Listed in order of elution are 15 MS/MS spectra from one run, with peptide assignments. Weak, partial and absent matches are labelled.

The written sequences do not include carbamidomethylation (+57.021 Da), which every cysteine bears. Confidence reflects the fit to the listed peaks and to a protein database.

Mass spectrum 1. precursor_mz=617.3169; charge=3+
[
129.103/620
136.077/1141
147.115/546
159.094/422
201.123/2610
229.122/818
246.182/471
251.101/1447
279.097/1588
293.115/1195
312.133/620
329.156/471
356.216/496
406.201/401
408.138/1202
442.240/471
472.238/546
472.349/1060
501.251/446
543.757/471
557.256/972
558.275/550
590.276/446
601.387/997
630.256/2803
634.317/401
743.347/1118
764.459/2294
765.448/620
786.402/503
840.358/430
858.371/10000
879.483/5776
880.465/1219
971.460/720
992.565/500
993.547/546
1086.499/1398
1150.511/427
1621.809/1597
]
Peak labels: 129.103 [y1-18]; 136.077 [imm(Y)]; 147.115 [y1]; 159.094 [imm(W)]; 201.123 [a2]; 229.122 [b2]; 246.182 [y2]; 251.101 [int. DY-28]; 279.097 [int. DY]; 293.115 [int. YE]; 329.156 [int. GRD]; 356.216 [int. ELL]; 408.138 [int. DYE]; 442.240 [b4]; 472.349 [y4]; 543.757 [b9^2]; 601.387 [y5]; 743.347 [b6]; 764.459 [y6]; 840.358 [b7-18]; 858.371 [b7]; 879.483 [y7]; 971.460 [b8]; 992.565 [y8]; 1086.499 [b9]; 1621.809 [y13]
Assignment: DLGRDWDIDYELLVK (prob. 99%)
Calculated mass: 1848.9258 Da | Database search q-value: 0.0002 | Observed mass: 1848.929 Da

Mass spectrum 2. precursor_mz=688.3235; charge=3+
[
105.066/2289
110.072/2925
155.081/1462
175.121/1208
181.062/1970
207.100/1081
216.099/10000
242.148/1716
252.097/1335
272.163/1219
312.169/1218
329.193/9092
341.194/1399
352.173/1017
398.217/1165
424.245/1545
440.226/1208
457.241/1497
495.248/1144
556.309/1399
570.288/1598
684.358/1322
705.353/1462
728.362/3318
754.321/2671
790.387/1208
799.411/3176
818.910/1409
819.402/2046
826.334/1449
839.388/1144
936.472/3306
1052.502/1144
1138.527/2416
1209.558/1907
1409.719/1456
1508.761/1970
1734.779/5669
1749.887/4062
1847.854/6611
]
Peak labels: 110.072 [imm(H)]; 155.081 [int. PG]; 175.121 [y1]; 216.099 [b2]; 242.148 [int. QL]; 312.169 [y3-17]; 329.193 [y3]; 398.217 [y4-98]; 457.241 [b5]; 556.309 [b6]; 705.353 [y15-98^2]; 728.362 [y8-98]; 754.321 [y15^2]; 790.387 [y17-98^2]; 799.411 [y9-98]; 818.910 [b18-98^2]; 826.334 [y8]; 839.388 [y17^2]; 936.472 [y10-98]; 1138.527 [y12-98]; 1209.558 [y13-98]; 1508.761 [y16-98]; 1734.779 [b18]; 1749.887 [y19-98]; 1847.854 [y19]
Assignment: SQLGAVSLASDHASATAS[+79.9663]PGR (prob. 90%) or SQLGAVSLASDHASAT[+79.9663]ASPGR (prob. 5%)
Same sequence; the site is what is uncertain.
Calculated mass: 2061.9481 Da | Observed mass: 2061.949 Da

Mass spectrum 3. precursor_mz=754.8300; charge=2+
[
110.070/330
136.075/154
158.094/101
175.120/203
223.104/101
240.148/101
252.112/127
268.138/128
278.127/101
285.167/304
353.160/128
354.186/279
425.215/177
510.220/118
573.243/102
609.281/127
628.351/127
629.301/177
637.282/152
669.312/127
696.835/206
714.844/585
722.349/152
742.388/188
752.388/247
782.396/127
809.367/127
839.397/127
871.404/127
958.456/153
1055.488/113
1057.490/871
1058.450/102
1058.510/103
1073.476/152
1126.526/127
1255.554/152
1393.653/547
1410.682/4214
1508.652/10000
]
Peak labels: 136.075 [imm(Y)]; 158.094 [y1-17]; 175.120 [y1]; 268.138 [b2-17]; 285.167 [b2]; 354.186 [b3-98]; 425.215 [y3]; 629.301 [y5]; 742.388 [y6]; 839.397 [b8-98]; 1057.490 [y9]; 1126.526 [y10-98]; 1508.652 [prec]
Assignment: RQS[+79.9663]GEELGFSYR (prob. 90%)
Calculated mass: 1507.6457 Da | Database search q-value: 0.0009 | Observed mass: 1507.645 Da

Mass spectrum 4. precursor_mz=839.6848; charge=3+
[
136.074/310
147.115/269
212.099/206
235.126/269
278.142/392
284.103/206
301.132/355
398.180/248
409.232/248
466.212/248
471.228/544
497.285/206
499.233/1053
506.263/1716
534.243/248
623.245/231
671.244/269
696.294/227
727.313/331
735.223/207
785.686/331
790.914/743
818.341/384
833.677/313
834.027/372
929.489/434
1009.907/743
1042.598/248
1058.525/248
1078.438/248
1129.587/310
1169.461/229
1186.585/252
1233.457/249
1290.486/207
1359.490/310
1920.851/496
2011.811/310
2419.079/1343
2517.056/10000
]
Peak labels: 136.074 [imm(Y)]; 147.115 [y1]; 499.233 [b4]; 506.263 [y4]; 727.313 [b6]; 833.677 [prec-18^3]; 834.027 [prec-17^3]; 929.489 [y8-98]; 1009.907 [y17^2]; 1078.438 [y18^2]; 1129.587 [y10-98]; 1169.461 [b10-64]; 1233.457 [b10]; 1290.486 [b11]; 1359.490 [b12-18]; 1920.851 [y17-98]; 2011.811 [b17]; 2517.056 [prec]
Assignment: TPYHPMM[+15.9949]DEDGSLS[+79.9663]PTRPFDK (prob. 75%) or TPYHPMM[+15.9949]DEDGSLSPT[+79.9663]RPFDK (prob. 10%) or anything else (prob. 15%)
Same sequence; the site is what is uncertain.
Observed mass: 2516.033 Da

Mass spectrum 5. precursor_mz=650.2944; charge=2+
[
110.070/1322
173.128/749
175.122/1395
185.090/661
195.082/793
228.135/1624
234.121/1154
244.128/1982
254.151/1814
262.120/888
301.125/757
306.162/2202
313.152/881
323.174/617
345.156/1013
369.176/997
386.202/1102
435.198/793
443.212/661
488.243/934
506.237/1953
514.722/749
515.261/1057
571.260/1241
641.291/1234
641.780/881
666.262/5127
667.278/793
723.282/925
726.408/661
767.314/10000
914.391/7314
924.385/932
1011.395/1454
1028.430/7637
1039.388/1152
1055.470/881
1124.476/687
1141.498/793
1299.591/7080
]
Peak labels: 175.122 [y1]; 228.135 [int. IN]; 234.121 [int. NF-28]; 254.151 [b3-18]; 262.120 [int. NF]; 306.162 [y2]; 369.176 [b4-17]; 386.202 [b4]; 435.198 [y3]; 506.237 [y4]; 514.722 [y8^2]; 515.261 [b5-18]; 571.260 [y9^2]; 641.291 [prec-18^2]; 641.780 [prec-17^2]; 666.262 [y5]; 767.314 [y6]; 914.391 [y7]; 1011.395 [y8-17]; 1028.430 [y8]; 1124.476 [y9-17]; 1141.498 [y9]
Assignment: ASINFTCAEMR (prob. 65%) or ASLNFTCAEMR (prob. 35%)
These differ only by I and L, which have the same mass.
Observed mass: 1298.574 Da

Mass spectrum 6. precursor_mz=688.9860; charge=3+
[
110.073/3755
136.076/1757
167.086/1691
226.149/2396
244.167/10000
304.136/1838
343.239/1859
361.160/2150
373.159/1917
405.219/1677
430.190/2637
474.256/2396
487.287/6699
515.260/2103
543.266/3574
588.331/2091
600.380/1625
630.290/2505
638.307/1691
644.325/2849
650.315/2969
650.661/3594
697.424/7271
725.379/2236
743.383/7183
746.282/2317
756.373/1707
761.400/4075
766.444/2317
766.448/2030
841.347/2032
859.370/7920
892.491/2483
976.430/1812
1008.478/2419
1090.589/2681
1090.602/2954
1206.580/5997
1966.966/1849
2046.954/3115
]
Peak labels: 110.073 [imm(H)]; 244.167 [y2]; 343.239 [y3]; 430.190 [b8^2]; 487.287 [y5]; 600.380 [y6]; 697.424 [y7]; 746.282 [b7]; 761.400 [b8-98]; 766.444 [y8-98]; 859.370 [b8]; 976.430 [y19^2]; 1008.478 [y10]; 1206.580 [y12]
Assignment: LSSS[+79.9663]PHGIPTGSS[+79.9663]PIGSVPK (prob. 65%) or LS[+79.9663]SSPHGIPTGSS[+79.9663]PIGSVPK (prob. 15%) or LSS[+79.9663]SPHGIPTGSS[+79.9663]PIGSVPK (prob. 10%)
Same sequence; the site is what is uncertain.
Observed mass: 2063.936 Da

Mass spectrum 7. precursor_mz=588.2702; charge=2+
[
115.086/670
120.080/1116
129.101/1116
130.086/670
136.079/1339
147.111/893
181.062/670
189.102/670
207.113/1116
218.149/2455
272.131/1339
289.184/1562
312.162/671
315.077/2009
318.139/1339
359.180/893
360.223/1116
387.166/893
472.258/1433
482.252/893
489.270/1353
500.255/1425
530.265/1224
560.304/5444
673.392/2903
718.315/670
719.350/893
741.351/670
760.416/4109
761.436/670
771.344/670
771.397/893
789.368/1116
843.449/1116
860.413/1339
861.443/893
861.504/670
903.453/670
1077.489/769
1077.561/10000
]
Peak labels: 120.080 [imm(F)]; 129.101 [y1-18]; 130.086 [y1-17]; 147.111 [y1]; 218.149 [y2]; 289.184 [y3]; 315.077 [b2]; 318.139 [b3-98]; 360.223 [y4]; 489.270 [y5]; 560.304 [y6]; 673.392 [y7]; 760.416 [y8]; 789.368 [b8-98]; 843.449 [y9-18]; 860.413 [b9-98]
Assignment: S[+79.9663]FTSLAEAAAK (prob. 95%) or SFT[+79.9663]SLAEAAAK (prob. 5%)
Same sequence; the site is what is uncertain.
Calculated mass: 1174.5271 Da | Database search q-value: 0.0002 | Observed mass: 1174.526 Da

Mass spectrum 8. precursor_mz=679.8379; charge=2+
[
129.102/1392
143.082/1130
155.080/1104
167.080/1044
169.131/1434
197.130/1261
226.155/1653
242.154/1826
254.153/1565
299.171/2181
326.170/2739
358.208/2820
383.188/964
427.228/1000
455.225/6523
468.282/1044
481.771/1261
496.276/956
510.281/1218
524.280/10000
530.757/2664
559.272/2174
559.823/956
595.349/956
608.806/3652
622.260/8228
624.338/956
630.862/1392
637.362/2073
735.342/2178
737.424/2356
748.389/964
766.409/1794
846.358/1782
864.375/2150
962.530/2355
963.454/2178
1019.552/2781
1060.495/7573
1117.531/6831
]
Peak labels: 129.102 [y1-18]; 143.082 [b2]; 155.080 [int. GP]; 197.130 [int. PV]; 242.154 [b3]; 299.171 [b4]; 326.170 [int. PVE]; 358.208 [y3]; 427.228 [y4-98]; 481.771 [y9-98^2]; 510.281 [y10-98^2]; 524.280 [y5-98]; 530.757 [y9^2]; 559.272 [y10^2]; 559.823 [y11-98^2]; 608.806 [y11^2]; 622.260 [y5]; 624.338 [b7]; 630.862 [prec-98^2]; 637.362 [y6-98]; 735.342 [y6]; 737.424 [b8]; 766.409 [y7-98]; 864.375 [y7]; 962.530 [y9-98]; 963.454 [y8]; 1019.552 [y10-98]; 1060.495 [y9]; 1117.531 [y10]
Assignment: AAVGPVEIPS[+79.9663]PNK (prob. 99%)
Calculated mass: 1357.6643 Da | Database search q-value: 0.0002 | Observed mass: 1357.661 Da

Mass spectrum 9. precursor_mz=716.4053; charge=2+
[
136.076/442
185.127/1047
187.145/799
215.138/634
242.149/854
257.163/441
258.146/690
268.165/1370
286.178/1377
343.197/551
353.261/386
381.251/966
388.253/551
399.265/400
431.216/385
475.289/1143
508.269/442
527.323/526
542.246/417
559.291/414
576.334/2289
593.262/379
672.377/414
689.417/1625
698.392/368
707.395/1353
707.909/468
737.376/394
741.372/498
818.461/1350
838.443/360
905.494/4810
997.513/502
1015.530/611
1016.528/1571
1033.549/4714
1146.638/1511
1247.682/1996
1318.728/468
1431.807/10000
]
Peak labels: 185.127 [b2]; 187.145 [int. TL-28]; 215.138 [int. TL]; 242.149 [int. LQ]; 258.146 [y2-17]; 268.165 [b3-18]; 286.178 [b3]; 343.197 [int. TLQ]; 381.251 [b4-18]; 388.253 [y3]; 399.265 [b4]; 431.216 [int. SEIT]; 475.289 [y4]; 508.269 [y9-18^2]; 527.323 [b5]; 576.334 [y5]; 689.417 [y6]; 707.395 [prec-18^2]; 818.461 [y7]; 905.494 [y8]; 1015.530 [y9-18]; 1016.528 [y9-17]; 1033.549 [y9]; 1146.638 [y10]; 1247.682 [y11]; 1318.728 [y12]; 1431.807 [prec]
Assignment: IATLQSEITSLQK (prob. 99%)
Calculated mass: 1430.7981 Da | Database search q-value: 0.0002 | Observed mass: 1430.796 Da

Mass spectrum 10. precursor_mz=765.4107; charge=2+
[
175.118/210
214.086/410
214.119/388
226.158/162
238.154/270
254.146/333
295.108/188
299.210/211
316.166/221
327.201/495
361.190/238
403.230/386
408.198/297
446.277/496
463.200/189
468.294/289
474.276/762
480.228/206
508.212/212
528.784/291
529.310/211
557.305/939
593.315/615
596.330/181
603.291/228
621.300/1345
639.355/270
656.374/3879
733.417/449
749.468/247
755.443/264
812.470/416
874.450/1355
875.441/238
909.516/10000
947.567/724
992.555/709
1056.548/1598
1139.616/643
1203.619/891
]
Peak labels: 175.118 [y1]; 214.119 [b3]; 299.210 [a4]; 327.201 [b4]; 403.230 [y3]; 408.198 [int. LFM[+15.9949]]; 446.277 [a5]; 474.276 [b5]; 528.784 [y10^2]; 557.305 [b6-64]; 593.315 [y11-18^2]; 603.291 [b6-18]; 621.300 [b6]; 639.355 [y6-17]; 656.374 [y6]; 733.417 [prec-64^2]; 755.443 [y7]; 812.470 [y8]; 874.450 [b9]; 909.516 [y9]; 992.555 [y10-64]; 1056.548 [y10]; 1139.616 [y11-64]; 1203.619 [y11]
Assignment: GGVLFM[+15.9949]PGVPGVVER (prob. 99%)
Calculated mass: 1528.8072 Da | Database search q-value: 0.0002 | Observed mass: 1528.807 Da

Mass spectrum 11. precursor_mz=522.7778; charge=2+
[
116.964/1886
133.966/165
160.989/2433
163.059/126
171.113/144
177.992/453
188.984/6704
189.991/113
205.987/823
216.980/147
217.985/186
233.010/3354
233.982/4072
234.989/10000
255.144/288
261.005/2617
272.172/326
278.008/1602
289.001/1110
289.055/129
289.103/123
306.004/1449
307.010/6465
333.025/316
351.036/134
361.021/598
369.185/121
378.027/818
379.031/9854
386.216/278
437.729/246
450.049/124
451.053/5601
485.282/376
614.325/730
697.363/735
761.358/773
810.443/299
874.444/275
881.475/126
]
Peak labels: 171.113 [b2]; 255.144 [y2-17]; 272.172 [y2]; 369.185 [y3-17]; 386.216 [y3]; 437.729 [y7^2]; 485.282 [y4]; 614.325 [y5]; 697.363 [y6-64]; 761.358 [y6]; 810.443 [y7-64]; 874.444 [y7]
Assignment: VAIM[+15.9949]EVNPR (prob. 90%)
Calculated mass: 1043.5434 Da | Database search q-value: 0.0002 | Observed mass: 1043.541 Da

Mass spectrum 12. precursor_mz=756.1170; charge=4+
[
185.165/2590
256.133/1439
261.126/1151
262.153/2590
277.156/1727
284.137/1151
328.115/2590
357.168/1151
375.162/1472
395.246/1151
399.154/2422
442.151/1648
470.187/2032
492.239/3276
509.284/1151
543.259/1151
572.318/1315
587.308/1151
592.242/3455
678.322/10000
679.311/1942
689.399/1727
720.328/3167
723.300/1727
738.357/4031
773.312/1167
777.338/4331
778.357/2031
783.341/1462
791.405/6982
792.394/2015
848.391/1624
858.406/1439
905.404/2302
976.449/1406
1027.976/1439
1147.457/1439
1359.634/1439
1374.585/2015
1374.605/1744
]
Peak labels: 185.165 [a2]; 328.115 [int. PDD]; 399.154 [int. APDD]; 572.318 [b5-18]; 689.399 [b6]; 720.328 [y8]; 723.300 [y17^2]; 777.338 [y9]; 848.391 [y10]; 905.404 [y11]; 976.449 [y12]; 1374.585 [y16]
Assignment: IVTEFVAGQAVGQYLAPDDAAGAGGAGGDDTK (prob. 90%)
Calculated mass: 3020.4363 Da | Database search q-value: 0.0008 | Observed mass: 3020.439 Da

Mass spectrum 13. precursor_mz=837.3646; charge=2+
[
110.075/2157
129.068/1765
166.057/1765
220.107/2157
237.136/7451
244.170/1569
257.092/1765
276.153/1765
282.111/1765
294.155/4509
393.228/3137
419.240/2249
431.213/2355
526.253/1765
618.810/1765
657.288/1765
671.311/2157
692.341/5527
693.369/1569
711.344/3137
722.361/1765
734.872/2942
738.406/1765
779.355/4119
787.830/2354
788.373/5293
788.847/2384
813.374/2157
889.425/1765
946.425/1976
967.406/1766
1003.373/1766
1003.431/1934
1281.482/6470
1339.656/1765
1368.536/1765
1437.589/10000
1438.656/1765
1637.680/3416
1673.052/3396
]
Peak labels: 237.136 [b2]; 244.170 [y2]; 294.155 [b3]; 393.228 [b4]; 671.311 [b6]; 787.830 [y14^2]; 788.373 [prec-98^2]; 1003.431 [y9]; 1281.482 [y11]; 1437.589 [y13]
Assignment: VHGVYDGSSPY[+79.9663]STPK (prob. 50%) or VHGVYDGSS[+79.9663]PYSTPK (prob. 15%) or VHGVYDGSSPYST[+79.9663]PK (prob. 5%) or VHGVYDGS[+79.9663]SPYSTPK (prob. 5%) or anything else (prob. 25%)
Same sequence; the site is what is uncertain.
Observed mass: 1672.715 Da

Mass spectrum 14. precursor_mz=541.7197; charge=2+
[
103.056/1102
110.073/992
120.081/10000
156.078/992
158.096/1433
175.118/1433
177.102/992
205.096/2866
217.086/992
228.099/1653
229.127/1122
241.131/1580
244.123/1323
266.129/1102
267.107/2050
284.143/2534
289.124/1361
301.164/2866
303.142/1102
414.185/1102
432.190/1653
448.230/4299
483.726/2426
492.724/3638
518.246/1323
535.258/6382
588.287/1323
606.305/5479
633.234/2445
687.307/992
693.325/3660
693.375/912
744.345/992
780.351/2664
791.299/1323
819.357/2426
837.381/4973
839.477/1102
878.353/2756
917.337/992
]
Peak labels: 120.081 [imm(F)]; 175.118 [y1]; 177.102 [a2]; 205.096 [b2]; 301.164 [y3-98]; 432.190 [b5-18]; 448.230 [y4-98]; 492.724 [prec-98^2]; 535.258 [y5-98]; 606.305 [y6-98]; 633.234 [y5]; 693.325 [y7-98]; 780.351 [y8-98]; 791.299 [y7]; 837.381 [y9-98]; 917.337 [y9-18]
Assignment: FGSSASFGS[+79.9663]R (prob. 98%)
Calculated mass: 1081.4230 Da | Observed mass: 1081.425 Da

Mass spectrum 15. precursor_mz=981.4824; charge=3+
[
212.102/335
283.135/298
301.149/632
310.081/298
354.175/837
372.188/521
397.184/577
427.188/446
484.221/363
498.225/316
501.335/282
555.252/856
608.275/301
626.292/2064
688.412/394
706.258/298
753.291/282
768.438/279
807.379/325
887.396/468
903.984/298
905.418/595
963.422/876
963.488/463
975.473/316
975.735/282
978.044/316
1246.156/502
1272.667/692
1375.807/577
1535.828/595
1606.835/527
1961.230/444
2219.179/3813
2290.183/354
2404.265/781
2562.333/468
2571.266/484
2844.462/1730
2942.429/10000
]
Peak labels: 212.102 [b3-98]; 283.135 [b4-98]; 301.149 [int. AAAS]; 310.081 [b3]; 354.175 [b5-98]; 498.225 [b7-98]; 501.335 [y5]; 555.252 [b8-98]; 626.292 [b9-98]; 688.412 [y13^2]; 706.258 [b9-18]; 903.984 [y17^2]; 975.473 [prec-18^3]; 1246.156 [y25^2]; 1272.667 [y26-18^2]; 1375.807 [y13]; 1535.828 [y14]; 1606.835 [y15]; 2219.179 [y21]; 2290.183 [y22]; 2404.265 [y24]; 2562.333 [y26]; 2942.429 [prec]
Assignment: S[+79.9663]AAAASGGAPESVTVACPDHLIIADLAVAK (prob. 80%) or SAAAAS[+79.9663]GGAPESVTVACPDHLIIADLAVAK (prob. 10%)
Same sequence; the site is what is uncertain.
Observed mass: 2941.425 Da

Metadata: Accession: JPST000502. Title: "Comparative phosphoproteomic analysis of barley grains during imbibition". Sample details: organism: Hordeum vulgare; strain: Golden Promise; material: embryo; extract: phosphopeptide enrichment (HAMMOC, titania). The protein sample was treated with trypsin for digestion. The peptides were measured on TripleTOF 5600.